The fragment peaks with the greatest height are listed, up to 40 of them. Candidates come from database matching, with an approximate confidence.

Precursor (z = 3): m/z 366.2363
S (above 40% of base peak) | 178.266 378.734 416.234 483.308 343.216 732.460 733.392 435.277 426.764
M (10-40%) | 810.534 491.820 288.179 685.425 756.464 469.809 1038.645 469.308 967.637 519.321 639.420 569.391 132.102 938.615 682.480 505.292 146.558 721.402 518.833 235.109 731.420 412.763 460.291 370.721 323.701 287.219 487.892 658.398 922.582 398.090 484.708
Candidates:
#1 NRQLRALLL [very strong, 99%]
Elemental formula: C48H89N17O12
Monoisotopic mass: 1095.6877 Da
Mass error: -0.5 ppm
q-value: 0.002
From protein: Transmembrane protein 201 (TMEM201, Q5SNT2)
Residues: 179-187
Precursor neutral mass: 1095.687 Da
Peak assignments: 132.102 -> y1, 569.391 -> z5, 682.480 -> z6, 810.534 -> z7, 426.764 -> b7 2+, 483.308 -> b8 2+, 288.179 -> c2, 416.234 -> c3, 685.425 -> c5, 343.216 -> c5 2+, 756.464 -> c6, 378.734 -> c6 2+, 435.277 -> c7 2+, 491.820 -> c8 2+

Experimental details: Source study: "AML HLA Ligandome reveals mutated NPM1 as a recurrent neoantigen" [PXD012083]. The sample analysed here came from Homo sapiens. The sample: clinical group: acute myeloid leukemia; extract: HLA-bound peptides (immunoprecipitation). The peptides were measured without protease digestion. Fragment ions were generated by EThcD.